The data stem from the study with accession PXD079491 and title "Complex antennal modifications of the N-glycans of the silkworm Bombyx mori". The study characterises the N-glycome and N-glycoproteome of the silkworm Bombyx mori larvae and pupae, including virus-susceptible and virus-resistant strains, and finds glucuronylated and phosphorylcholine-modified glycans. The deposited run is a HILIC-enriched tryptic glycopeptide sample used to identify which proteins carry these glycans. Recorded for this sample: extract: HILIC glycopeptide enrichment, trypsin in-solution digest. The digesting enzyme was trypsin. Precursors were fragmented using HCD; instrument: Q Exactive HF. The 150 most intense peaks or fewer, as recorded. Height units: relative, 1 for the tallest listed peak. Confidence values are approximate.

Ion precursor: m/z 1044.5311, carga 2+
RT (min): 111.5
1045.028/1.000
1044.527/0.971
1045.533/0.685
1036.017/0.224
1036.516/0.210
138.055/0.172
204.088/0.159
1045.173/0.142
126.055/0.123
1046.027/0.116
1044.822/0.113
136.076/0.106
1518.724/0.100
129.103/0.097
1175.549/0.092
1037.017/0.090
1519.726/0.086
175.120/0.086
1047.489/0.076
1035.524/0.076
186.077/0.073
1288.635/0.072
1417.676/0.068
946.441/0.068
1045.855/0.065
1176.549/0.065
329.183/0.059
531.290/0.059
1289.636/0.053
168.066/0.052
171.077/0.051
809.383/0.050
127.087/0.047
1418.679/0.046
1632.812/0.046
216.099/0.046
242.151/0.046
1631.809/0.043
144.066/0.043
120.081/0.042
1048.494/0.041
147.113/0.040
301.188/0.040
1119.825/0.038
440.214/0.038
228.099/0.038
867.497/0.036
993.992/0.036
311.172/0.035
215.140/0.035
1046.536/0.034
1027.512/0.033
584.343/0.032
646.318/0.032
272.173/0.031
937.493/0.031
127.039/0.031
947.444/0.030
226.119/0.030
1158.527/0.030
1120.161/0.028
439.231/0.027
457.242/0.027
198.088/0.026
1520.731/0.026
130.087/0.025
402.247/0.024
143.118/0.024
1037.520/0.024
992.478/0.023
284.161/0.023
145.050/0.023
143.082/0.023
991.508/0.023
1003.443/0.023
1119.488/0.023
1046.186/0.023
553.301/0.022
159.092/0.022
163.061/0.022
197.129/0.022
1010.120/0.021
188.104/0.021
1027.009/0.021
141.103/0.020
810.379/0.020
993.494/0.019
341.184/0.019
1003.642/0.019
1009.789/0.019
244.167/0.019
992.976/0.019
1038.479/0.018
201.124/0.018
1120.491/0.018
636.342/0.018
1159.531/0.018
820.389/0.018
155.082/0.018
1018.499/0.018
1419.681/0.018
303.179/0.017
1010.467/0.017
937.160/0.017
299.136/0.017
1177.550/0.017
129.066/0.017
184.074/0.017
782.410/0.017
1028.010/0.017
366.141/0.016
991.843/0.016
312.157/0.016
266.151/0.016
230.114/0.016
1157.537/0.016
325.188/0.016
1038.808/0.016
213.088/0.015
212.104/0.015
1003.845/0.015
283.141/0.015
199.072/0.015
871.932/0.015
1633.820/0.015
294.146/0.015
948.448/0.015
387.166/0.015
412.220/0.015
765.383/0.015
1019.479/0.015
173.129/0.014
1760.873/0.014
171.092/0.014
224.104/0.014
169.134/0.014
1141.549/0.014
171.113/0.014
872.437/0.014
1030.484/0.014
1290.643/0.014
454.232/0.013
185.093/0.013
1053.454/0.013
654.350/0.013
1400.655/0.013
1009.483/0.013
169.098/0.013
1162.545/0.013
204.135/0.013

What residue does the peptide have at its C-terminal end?
Arginine, i.e. R.

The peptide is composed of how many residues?
17 residues long.

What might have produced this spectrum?
QSLQLTEIQTHYDEVQR (high, 99%)

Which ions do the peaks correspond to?
Y immonium (136.076), int. SL-CO (173.129), y(1) (175.120), a(2) (188.104), int. LT-H2O (197.129), b(2)-H2O (198.088), b(2)-NH3 (199.072), int. SL (201.124), int. QT-H2O (212.104), int. LT (215.140), b(2) (216.099), int. QT (230.114), int. LQ (242.151), a(3) (301.188), y(2) (303.179), b(3)-H2O (311.172), b(3)-NH3 (312.157), b(3) (329.183), y(3) (402.247), b(4)-H2O (439.231), b(4)-NH3 (440.214), b(4) (457.242), y(4) (531.290), b(5)-NH3 (553.301), y(5) (646.318), b(6)-NH3 (654.350), b(7)-H2O (782.410), y(6) (809.383), y(6) 13C (810.379), y(14)-NH3 2+ (871.932), y(14)-NH3 2+ 13C (872.437), y(7) (946.441), y(7) 13C (947.444), y(7) 13C2 (948.448), p-H2O 2+ (1035.524), p-NH3 2+ (1036.017), p-NH3 2+ 13C (1036.516), p-NH3 2+ 13C2 (1037.017), p-NH3 2+ 13C3 (1037.520), p 2+ (1044.527), p 2+ 13C (1045.028), p 2+ 13C2 (1045.533), p 2+ 13C3 (1046.027), y(8) (1047.489), y(8) 13C (1048.494), y(9)-H2O (1157.537), y(9)-NH3 (1158.527), y(9)-NH3 13C (1159.531), y(9) (1175.549), y(9) 13C (1176.549), y(9) 13C2 (1177.550), y(10) (1288.635), y(10) 13C (1289.636), y(10) 13C2 (1290.643), y(11)-NH3 (1400.655), y(11) (1417.676), y(11) 13C (1418.679), y(11) 13C2 (1419.681), y(12) (1518.724), y(12) 13C (1519.726), y(12) 13C2 (1520.731), y(13) (1631.809), y(13) 13C (1632.812), y(13) 13C2 (1633.820)

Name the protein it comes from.
Paramyosin (100174848, B3VTP0), residues 572 to 588 (not unique: other genes encoding it, 1).

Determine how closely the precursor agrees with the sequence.
The deviation from the calculated m/z of 1044.5214 is +9.2 ppm.

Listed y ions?
y1, y2, y3, y4, y5, y6, y7, y8, y9, y10, y11, y12 and y13.